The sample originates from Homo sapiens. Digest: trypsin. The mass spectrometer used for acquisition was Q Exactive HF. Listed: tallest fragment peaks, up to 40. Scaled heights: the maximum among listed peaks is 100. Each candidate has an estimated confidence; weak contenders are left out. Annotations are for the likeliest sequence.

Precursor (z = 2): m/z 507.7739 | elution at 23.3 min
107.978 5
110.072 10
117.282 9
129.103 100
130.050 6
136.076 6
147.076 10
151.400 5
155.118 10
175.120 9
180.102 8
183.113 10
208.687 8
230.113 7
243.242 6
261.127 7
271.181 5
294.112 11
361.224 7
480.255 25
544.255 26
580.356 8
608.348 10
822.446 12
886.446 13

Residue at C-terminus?
Q, glutamine.

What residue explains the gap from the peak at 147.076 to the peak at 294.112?
The spacing comes out at 147.036. That corresponds to methionine (M) with oxidation, residue mass 147.035.

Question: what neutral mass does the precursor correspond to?
The value is 1013.533 Da, the product of (m/z − 1.00728) and 2.

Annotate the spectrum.
immonium H (110.072), y1-NH3 (130.050), y1 (147.076), b2-NH3 (183.113), y2-CH4SO (230.113), b3 (271.181), y2 (294.112), b7(2+) (361.224), y4-CH4SO (480.255), y4 (544.255), a6 (580.356), b6 (608.348), y8-CH4SO (822.446), y8 (886.446)

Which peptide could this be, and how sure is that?
KAATVHLM[Oxidation]Q
Assignment confidence: 99%

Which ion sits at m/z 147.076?
The peak at m/z 147.076 is y1: the last residue (Q), charge 1+.

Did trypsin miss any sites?
Yes, 1; the enzyme did not cut after K1.

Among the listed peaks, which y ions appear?
y1, y2, y4 and y8.